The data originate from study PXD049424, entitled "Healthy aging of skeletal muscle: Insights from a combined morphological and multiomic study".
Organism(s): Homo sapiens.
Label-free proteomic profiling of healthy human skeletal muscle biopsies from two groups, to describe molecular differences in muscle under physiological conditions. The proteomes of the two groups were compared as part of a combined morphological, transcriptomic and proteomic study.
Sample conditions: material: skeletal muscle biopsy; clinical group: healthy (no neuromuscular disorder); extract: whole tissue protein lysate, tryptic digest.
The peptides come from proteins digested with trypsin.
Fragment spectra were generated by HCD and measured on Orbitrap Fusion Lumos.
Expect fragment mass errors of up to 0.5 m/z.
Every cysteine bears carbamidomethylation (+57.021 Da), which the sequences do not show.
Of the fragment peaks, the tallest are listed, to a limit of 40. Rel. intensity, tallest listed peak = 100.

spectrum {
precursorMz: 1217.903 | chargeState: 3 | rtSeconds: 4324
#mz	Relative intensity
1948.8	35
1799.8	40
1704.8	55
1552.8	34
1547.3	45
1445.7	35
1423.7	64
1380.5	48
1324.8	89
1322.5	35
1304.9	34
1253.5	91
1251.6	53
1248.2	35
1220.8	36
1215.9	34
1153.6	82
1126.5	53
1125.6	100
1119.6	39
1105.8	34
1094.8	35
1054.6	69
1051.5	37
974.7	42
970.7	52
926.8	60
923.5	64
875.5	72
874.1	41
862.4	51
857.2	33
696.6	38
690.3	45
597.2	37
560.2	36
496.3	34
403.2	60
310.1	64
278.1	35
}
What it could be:
* EQSVHNEVQAEAGASAMLSCEVAQAQTEVTWYK	good, 90%
Formula: C154H239N43O56S2 | Backbone bonds with an ion: 17 of 32 | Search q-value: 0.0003 | Source protein: Obscurin (OBSCN, Q5VST9) | Organism: Homo sapiens | Precursor neutral mass: 3650.687 Da
Marked peaks:
ion	m/z
y2	310.1
y3	496.3
y4	597.2
b13^2+	690.3
y5	696.6
y14^2+	857.2
b8	923.5
b18^2+ or y7	926.8
b19^2+	970.7
b9	1051.5
y8	1054.6
y9	1125.6
y9 isotope	1126.5
b11	1251.6
y10	1253.5
b12	1322.5
y11	1324.8
y12	1423.7
y13	1552.8
y15	1799.8